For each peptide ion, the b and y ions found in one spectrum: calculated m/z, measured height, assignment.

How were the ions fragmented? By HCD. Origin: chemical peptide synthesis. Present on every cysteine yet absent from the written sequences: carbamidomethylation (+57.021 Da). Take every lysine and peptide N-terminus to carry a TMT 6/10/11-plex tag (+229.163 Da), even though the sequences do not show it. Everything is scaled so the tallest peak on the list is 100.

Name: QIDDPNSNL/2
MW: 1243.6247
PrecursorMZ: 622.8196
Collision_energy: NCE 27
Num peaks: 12
132.102 2 y1+
246.145 15 y2+
333.177 4 y3+
358.229 4 b1+
471.313 8 b2+
544.273 4 y5+
586.340 19 b3+
701.367 100 b4+
798.419 9 b5+
912.462 20 b6+
999.494 15 b7+
1113.537 5 b8+

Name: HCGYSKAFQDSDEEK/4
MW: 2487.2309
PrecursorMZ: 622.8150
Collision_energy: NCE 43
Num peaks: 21
184.118 14 b1++
264.134 23 b2++
292.644 25 b3++
367.229 69 b1+
374.176 5 b4++
376.276 100 y1+
397.883 13 b6+++
417.692 5 b5++
421.562 5 b7+++
505.318 45 y2+
527.260 18 b2+
584.281 29 b3+
596.321 28 b6++
631.839 11 b7++
634.361 25 y3+
747.345 8 b4+
749.388 12 y4+
769.403 3 b9++
834.377 4 b5+
836.420 8 y5+
951.447 6 y6+

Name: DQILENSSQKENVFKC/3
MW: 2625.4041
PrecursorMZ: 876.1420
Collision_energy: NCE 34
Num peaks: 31
179.048 4 y1+
345.197 100 b1+
473.256 84 b2+
536.306 30 y2+
586.340 54 b3+
683.375 36 y3+
691.897 9 y7++
699.424 31 b4+
755.926 4 y8++
782.443 13 y4+
799.442 8 y9++
801.449 12 b10++
828.466 28 b5+
842.958 8 y10++
865.970 14 b11++
896.486 18 y5+
899.980 13 y11++
922.991 19 b12++
942.509 13 b6+
964.501 9 y12++
972.526 9 b13++
1021.043 10 y13++
1025.529 11 y6+
1029.541 6 b7+
1046.060 6 b14++
1077.585 4 y14++
1116.573 4 b8+
1141.614 6 y15++
1244.632 5 b9+
1382.787 3 y7+
1597.877 2 y9+

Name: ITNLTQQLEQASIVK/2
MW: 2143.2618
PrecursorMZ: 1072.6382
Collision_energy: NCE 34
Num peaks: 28
343.254 51 b1+
376.276 100 y1+
444.302 26 b2+
475.344 64 y2+
558.345 49 b3+
588.428 25 y3+
671.429 53 b4+
675.460 50 y4+
746.497 37 y5+
772.477 44 b5+
874.556 35 y6+
900.535 41 b6+
1003.599 43 y7+
1028.594 57 b7+
1116.683 33 y8+
1141.678 34 b8+
1244.741 24 y9+
1270.720 40 b9+
1372.800 19 y10+
1398.779 24 b10+
1469.816 22 b11+
1473.847 30 y11+
1556.848 16 b12+
1586.932 9 y12+
1669.932 7 b13+
1700.974 10 y13+
1769.001 14 b14+
1802.022 18 y14+

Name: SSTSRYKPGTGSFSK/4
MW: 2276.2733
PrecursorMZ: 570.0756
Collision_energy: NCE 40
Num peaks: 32
317.202 11 b1+
374.711 16 b5++
376.276 66 y1+
404.234 8 b2+
423.584 5 b7+++
456.243 5 b6++
463.308 100 y2+
474.942 3 b9+++
505.282 16 b3+
508.624 8 b10+++
527.631 8 b11+++
556.642 13 b12+++
592.314 11 b4+
605.665 8 b13+++
610.376 37 y3+
625.356 13 y13+++
634.676 8 b14+++
634.872 8 b7++
654.367 5 y14+++
683.908 8 y9++
697.408 21 y4+
748.415 8 b5+
754.430 29 y5+
765.440 11 y10++
790.943 5 b11++
834.459 11 b12++
843.491 5 y11++
855.477 11 y6+
911.478 13 b6+
912.499 16 y7+
951.510 11 b14++
1009.552 37 y8+

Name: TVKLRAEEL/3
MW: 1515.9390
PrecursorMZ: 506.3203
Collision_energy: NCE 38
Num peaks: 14
132.102 47 y1+
261.145 3 y2+
331.218 25 b1+
394.276 100 b3++
430.286 12 b2+
450.818 58 b4++
528.868 3 b5++
544.337 10 y7++
564.387 3 b6++
593.871 19 y8++
617.325 6 y5+
628.908 6 b7++
693.429 7 b8++
730.409 7 y6+

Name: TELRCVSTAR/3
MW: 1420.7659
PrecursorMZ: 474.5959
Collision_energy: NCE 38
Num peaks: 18
175.119 53 y1+
246.156 6 y2+
331.218 12 b1+
347.204 8 y3+
365.226 17 b4++
425.222 4 y7++
434.236 50 y4+
445.242 11 b5++
460.260 79 b2+
481.764 100 y8++
494.776 7 b6++
533.304 23 y5+
538.292 15 b7++
546.285 6 y9++
573.345 12 b3+
588.816 28 b8++
624.334 22 b9++
693.335 30 y6+

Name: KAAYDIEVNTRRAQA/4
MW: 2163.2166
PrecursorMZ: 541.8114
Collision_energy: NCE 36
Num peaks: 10
294.218 5 b1++
329.736 5 b2++
365.255 11 b3++
446.786 5 b4++
458.260 42 y8++
504.300 100 b5++
560.842 32 b6++
579.323 32 y10++
625.363 53 b7++
789.405 5 y14++

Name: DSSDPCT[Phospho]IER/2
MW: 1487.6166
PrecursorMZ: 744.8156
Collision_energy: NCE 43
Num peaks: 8
175.119 47 y1+
304.162 8 y2+
345.197 19 b1+
417.246 10 y3+
432.229 9 b2+
519.261 10 b3+
634.288 100 b4+
731.341 5 b5+

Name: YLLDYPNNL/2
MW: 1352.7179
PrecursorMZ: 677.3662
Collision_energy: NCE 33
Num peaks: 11
132.102 1 y1+
246.145 7 y2+
360.188 2 y3+
393.234 6 b1+
457.241 19 y4+
506.318 14 b2+
619.402 11 b3+
734.429 100 b4+
897.492 84 b5+
994.545 1 b6+
1108.588 7 b7+

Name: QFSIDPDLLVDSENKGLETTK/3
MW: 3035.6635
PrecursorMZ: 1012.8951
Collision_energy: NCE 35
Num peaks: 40
120.081 1 Imm-F
358.229 30 b1+
376.276 20 y1+
439.263 2 y6++
477.323 9 y2+
505.297 14 b2+
578.371 15 y3+
592.329 20 b3+
617.892 5 y7++
674.914 12 y8++
705.413 16 b4+
707.414 10 y4+
739.435 2 y9++
782.951 47 y10++
820.440 100 b5+
840.464 9 y11++
877.519 18 y6+
889.999 8 y12++
946.541 5 y13++
1003.083 15 y14++
1032.520 24 b7+
1080.583 3 b15++
1109.123 62 y16++
1145.604 9 b8+
1165.636 3 b17++
1166.636 7 y17++
1223.178 2 y18++
1230.157 4 b18++
1258.688 6 b9+
1266.694 4 y19++
1280.681 2 b19++
1331.205 2 b20++
1340.228 9 y20++
1348.820 3 y8+
1357.756 4 b10+
1472.783 10 b11+
1564.895 5 y10+
1679.922 6 y11+
1778.990 4 y12+
1892.074 2 y13+